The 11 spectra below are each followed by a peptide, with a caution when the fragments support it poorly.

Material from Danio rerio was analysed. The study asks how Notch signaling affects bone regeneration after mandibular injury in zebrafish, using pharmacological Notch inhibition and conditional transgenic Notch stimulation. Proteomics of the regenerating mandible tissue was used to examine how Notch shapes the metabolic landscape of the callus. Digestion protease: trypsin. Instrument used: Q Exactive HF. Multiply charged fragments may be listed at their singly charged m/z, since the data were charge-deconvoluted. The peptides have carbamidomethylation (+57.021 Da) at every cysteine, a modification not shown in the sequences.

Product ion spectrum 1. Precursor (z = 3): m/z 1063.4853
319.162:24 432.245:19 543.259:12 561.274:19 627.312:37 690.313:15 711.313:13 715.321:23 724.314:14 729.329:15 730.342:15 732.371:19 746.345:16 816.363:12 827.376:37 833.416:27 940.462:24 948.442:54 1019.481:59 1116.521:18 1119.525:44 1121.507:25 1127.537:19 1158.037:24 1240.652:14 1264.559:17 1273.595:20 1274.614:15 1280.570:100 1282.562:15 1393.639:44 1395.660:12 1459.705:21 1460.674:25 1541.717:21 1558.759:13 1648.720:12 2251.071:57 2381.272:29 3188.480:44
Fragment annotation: y3 = 319.162 | y4 = 432.245 | b6-18 = 543.259 | b6 = 561.274 | b8-17 = 729.329 | y6 = 732.371 | b8 = 746.345 | y7 = 833.416 | y8 = 948.442 | y9 = 1019.481 | y11 = 1280.570 | y12 = 1393.639 | b17 = 1648.720
Candidates:
* GTLSMANAGPNTNGSQFFICTADTNWLDGK 0.90
Source protein: Peptidyl-prolyl cis-trans isomerase (ppiab, Q6PC53) | Observed mass: 3187.434 Da | Order not fixed by the main ion series: G1-A6, N7-A8, G9-F17, C20-T21, N25-W26, D28-K30

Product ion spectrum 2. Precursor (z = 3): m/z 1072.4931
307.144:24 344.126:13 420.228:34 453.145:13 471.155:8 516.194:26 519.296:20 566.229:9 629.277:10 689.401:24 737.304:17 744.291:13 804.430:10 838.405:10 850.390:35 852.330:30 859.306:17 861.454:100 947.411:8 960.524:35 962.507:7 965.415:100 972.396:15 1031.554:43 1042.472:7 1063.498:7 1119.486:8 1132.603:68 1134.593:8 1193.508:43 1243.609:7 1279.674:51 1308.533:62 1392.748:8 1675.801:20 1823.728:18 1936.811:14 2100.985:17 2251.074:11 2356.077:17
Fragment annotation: y2 = 307.144 | int(PMD) = 344.126 | y3 = 420.228 | int(PSTDD) = 516.194 | y4 = 519.296 | int(PSTDDL) = 629.277 | y6 = 689.401 | int(PDCQHV) = 737.304 | y7 = 804.430 | b7 = 852.330 | y8 = 861.454 | b8-18 = 947.411 | y9 = 960.524 | b8 = 965.415 | y10 = 1031.554 | b20-18^2+ = 1119.486 | y11 = 1132.603 | b10 = 1193.508 | y12 = 1279.674 | b11 = 1308.533 | y13 = 1392.748 | b16 = 1823.728 | b17 = 1936.811 | y21 = 2251.074
Candidates:
* DPDCQHVLPMDPSTDDLFTAVGDGIVLCK 0.99
Source protein: Plastin-2 (lcp1, Q6P698) | Observed mass: 3214.457 Da | Order not fixed by the main ion series: D1-V7, P9-M10, P12-D16, G24-I25, C28-K29

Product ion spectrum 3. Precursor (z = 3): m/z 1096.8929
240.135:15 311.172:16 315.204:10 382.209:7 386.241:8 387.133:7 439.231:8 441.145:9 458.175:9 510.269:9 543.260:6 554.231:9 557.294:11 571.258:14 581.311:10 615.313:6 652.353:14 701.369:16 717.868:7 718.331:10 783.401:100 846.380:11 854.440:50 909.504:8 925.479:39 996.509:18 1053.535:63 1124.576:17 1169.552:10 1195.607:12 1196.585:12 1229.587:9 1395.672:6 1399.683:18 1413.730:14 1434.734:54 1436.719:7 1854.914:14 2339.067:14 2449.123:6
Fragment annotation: int(AAP) = 240.135 | int(AAPA) = 311.172 | y3 = 315.204 | int(PAAAA) = 382.209 | y4 = 386.241 | int(PAAAAG) = 439.231 | b6 = 557.294 | y7 = 615.313 | y18^2+ = 717.868 | y9 = 783.401 | y10 = 854.440 | b10-18 = 909.504 | y11 = 925.479 | y12 = 996.509 | y13 = 1053.535 | y14 = 1124.576 | y15 = 1195.607 | b14 = 1413.730 | y18 = 1434.734 | b21 = 1854.914
Candidates:
* ALASVDIGSLICNVGAGGGAAPAAAAGAAAPAGGDAPAK 0.90
Source protein: Large ribosomal subunit protein P1 (rplp1, Q6P5K5) | Observed mass: 3287.657 Da | Order not fixed by the main ion series: A1-D6, I7-V14, G15-A21, P22-A24, P31-A32, G33-D35, P37-K39

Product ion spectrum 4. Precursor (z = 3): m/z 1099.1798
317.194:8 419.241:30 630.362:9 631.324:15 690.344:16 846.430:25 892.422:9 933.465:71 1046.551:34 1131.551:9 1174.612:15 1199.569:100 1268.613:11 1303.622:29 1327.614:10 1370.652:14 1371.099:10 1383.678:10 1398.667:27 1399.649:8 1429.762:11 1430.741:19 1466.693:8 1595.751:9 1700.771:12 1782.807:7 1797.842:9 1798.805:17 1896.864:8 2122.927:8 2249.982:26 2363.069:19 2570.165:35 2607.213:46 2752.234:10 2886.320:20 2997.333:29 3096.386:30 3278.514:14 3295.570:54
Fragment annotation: y3 = 317.194 | y6 = 630.362 | b6 = 690.344 | y8 = 846.430 | y9 = 933.465 | y10 = 1046.551 | b10 = 1131.551 | y11 = 1174.612 | b11 = 1268.613 | b12 = 1399.649 | y13 = 1466.693 | y14 = 1595.751 | b15 = 1700.771 | y16 = 1797.842 | y17 = 1896.864 | b19 = 2249.982 | b20 = 2363.069 | y26 = 2997.333 | y27 = 3096.386
Candidates:
* AKVDEFPLCAHMVSDEYEQLSSEALEAAR 0.99
Source protein: Large ribosomal subunit protein uL16 (rpl10, Q7ZV96) | Observed mass: 3294.518 Da | Order not fixed by the main ion series: A1-K2, D4-F6, P7-A10, S14-D15, Y17-E18, S22-E23, A24-E26, A27-R29

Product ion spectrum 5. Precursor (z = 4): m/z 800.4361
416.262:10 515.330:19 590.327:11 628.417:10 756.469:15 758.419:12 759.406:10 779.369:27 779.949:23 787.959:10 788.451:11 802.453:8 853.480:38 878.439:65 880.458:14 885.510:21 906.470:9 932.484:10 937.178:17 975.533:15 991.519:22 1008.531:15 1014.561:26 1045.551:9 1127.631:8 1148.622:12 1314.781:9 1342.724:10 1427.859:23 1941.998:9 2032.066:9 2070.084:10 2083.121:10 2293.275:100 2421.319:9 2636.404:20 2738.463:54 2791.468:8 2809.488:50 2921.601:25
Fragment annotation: y7 = 853.480 | b8 = 906.470 | y24^3+ = 937.178 | y17 = 2083.121 | y19 = 2293.275 | y20 = 2421.319 | y23 = 2738.463 | y24-18 = 2791.468 | y24 = 2809.488
Candidates:
* YLIATSEQPIAAFLRDEWLKPEELPIR 0.60
Observed mass: 3197.715 Da

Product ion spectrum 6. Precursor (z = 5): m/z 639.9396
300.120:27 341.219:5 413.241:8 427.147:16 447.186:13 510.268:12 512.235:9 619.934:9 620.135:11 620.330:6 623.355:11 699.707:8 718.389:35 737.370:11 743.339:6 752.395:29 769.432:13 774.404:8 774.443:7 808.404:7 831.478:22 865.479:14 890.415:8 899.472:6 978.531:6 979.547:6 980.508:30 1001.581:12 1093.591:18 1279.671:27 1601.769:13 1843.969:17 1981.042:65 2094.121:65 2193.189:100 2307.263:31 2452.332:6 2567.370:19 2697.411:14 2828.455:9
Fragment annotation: int(LEGI) = 413.241 | b7 = 743.339 | y19^3+ = 769.432 | y6 = 774.443 | b8 = 890.415 | y22^3+ = 899.472 | y15 = 1843.969 | y16 = 1981.042 | y17 = 2094.121 | y18 = 2193.189 | y21 = 2567.370
Candidates:
* TPGLMENFLVIHQLRCNGVLEGIRICR 0.90
Observed mass: 3194.662 Da | Order not fixed by the main ion series: T1-M5, Q13-E21, G22-R27

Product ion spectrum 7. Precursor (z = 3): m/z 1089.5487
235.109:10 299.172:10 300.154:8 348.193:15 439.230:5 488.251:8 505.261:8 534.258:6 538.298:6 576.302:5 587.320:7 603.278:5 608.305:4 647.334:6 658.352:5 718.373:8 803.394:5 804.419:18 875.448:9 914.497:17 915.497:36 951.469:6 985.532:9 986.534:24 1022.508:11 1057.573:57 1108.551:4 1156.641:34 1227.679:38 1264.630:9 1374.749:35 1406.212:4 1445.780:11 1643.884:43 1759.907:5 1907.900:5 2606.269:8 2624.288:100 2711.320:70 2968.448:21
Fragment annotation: b3 = 299.172 | b5-18 = 439.230 | b6-18 = 538.298 | y5-17 = 576.302 | y14-17^2+ = 803.394 | y7 = 804.419 | y8 = 875.448 | y24-18 = 2606.269 | y24 = 2624.288 | y25 = 2711.320 | y28 = 2968.448
Candidates:
* NAIGTVSPPSQSSGYVVIRDESFAPNIEFGK 0.60
Observed mass: 3265.624 Da

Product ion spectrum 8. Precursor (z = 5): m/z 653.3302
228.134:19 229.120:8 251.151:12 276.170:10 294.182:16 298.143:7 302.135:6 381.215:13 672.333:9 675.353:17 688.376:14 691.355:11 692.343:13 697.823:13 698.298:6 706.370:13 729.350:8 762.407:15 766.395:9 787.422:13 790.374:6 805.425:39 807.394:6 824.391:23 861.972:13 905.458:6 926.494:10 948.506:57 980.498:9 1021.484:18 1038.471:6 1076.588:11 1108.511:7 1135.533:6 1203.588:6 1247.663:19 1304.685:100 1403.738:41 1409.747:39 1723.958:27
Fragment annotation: b2 = 228.134 | y2-18 = 276.170 | y2 = 294.182 | int(DSV) = 302.135 | y3 = 381.215 | b14-17^2+ = 697.823 | y13^2+ = 805.425 | b8 = 824.391 | y14^2+ = 861.972 | b9-18 = 905.458 | y15^2+ = 926.494 | y8 = 948.506 | b10 = 1038.471 | y9 = 1076.588 | b11-17 = 1108.511 | y11 = 1409.747
Candidates:
* NIIHGSDSVDSANTEISLWFKPEELVSFK 0.90
Source protein: Nucleoside diphosphate kinase (nme2b.1, A0AB13A7B3) | Observed mass: 3261.615 Da | Order not fixed by the main ion series: N1-I2, I3-S8, V9-D10, S11-T14, S17-L18, W19-F20, P22-V26, F28-K29

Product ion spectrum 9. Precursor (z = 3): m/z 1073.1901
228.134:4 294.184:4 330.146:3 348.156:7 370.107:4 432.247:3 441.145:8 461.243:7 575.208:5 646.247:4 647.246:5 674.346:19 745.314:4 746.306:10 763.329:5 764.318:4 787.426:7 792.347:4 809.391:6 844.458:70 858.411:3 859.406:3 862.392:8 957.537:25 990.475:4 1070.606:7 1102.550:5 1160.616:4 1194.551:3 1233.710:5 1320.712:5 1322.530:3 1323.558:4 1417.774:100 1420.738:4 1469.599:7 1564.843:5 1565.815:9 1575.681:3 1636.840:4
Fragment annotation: int(IN) = 228.134 | int(PSY-18) = 330.146 | int(PSY) = 348.156 | y4 = 432.247 | int(PSYL) = 461.243 | b5-18 = 575.208 | b6-18 = 646.247 | y6 = 674.346 | b7-18 = 745.314 | b7-17 = 746.306 | b7 = 763.329 | y7 = 787.426 | y8 = 844.458 | b8 = 862.392 | y9 = 957.537 | y10 = 1070.606 | y12 = 1320.712 | b12 = 1322.530 | y13 = 1417.774 | b13 = 1469.599 | y14 = 1564.843
Candidates:
* EEGNYAVVESEDFLAFPSYLLGINQDGLK 0.90
Source protein: Osteoclast-stimulating factor 1 (myo1eb, Q6PFT4) | Observed mass: 3216.548 Da | Order not fixed by the main ion series: E1-V7, E9-D12, L14-A15, S18-Y19, N24-Q25, D26-K29

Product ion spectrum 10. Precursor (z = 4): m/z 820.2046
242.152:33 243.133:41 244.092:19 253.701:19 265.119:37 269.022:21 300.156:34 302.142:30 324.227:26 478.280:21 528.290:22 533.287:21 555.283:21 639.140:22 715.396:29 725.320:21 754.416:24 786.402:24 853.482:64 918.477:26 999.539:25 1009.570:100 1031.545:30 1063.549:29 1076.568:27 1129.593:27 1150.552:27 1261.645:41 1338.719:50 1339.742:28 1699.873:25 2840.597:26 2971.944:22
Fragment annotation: int(AVA) = 242.152 | int(ALD) = 300.156 | int(PLI) = 324.227 | b8 = 715.396 | y6 = 754.416 | y7 = 853.482 | y9 = 1009.570 | y12 = 1338.719 | y15 = 1699.873
Candidates:
* STLATAVALDQPLILADFVESLGVVEIHEVK 0.60
Observed mass: 3276.789 Da

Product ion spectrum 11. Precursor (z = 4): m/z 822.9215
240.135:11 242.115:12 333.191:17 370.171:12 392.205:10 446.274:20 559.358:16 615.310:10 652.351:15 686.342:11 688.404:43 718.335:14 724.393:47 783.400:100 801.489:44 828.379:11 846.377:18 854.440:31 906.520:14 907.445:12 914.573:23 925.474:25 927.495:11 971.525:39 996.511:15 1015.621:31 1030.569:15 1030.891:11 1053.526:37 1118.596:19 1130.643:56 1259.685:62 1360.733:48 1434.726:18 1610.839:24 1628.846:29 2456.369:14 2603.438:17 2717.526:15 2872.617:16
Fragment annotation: int(AAP) = 240.135 | y9^2+ = 392.205 | y7 = 615.310 | y8 = 686.342 | y9 = 783.400 | y10 = 854.440 | y11 = 925.474 | y12 = 996.511 | y13 = 1053.526 | y18 = 1434.726
Candidates:
* ALASVDIGSLICNVGAGGGAAPAAAAGAAAPAGGDAPAK 0.60
Observed mass: 3287.657 Da